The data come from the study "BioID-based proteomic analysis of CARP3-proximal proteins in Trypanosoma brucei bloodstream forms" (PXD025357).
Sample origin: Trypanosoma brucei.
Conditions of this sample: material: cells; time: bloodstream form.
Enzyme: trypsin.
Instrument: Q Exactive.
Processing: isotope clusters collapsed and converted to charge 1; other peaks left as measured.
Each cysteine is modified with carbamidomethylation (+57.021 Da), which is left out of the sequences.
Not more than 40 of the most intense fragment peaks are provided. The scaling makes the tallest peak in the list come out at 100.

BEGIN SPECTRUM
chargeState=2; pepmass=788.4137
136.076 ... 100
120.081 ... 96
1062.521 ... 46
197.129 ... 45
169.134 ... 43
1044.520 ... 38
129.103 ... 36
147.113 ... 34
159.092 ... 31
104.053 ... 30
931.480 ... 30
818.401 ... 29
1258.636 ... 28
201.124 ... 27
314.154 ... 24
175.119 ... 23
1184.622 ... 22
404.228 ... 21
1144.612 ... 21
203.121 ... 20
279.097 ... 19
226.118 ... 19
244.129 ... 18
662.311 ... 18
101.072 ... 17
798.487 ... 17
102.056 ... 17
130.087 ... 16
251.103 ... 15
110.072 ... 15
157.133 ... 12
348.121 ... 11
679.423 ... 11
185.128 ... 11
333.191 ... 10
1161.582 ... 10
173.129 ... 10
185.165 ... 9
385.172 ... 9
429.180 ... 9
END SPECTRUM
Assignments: E immonium (102.056) | M immonium (104.053) | F immonium (120.081) | y1-H2O (129.103) | y1-NH3 (130.087) | y1 (147.113) | internal PV-CO (169.134) | internal PV (197.129) | y3-NH3 (244.129) | y8 (662.311) | y9 (818.401) | y10 (931.480) | y11-H2O (1044.520) | y11 (1062.521) | y12 (1161.582) | b11-NH3 (1184.622) | b12 (1258.636)
Suggested sequence: LGFPVMIK[+27.9949]ASEGGGGK, 30%; else LGFPVMIKAS[+27.9949]EGGGGK, 5%
Precursor neutral mass: 1574.813 Da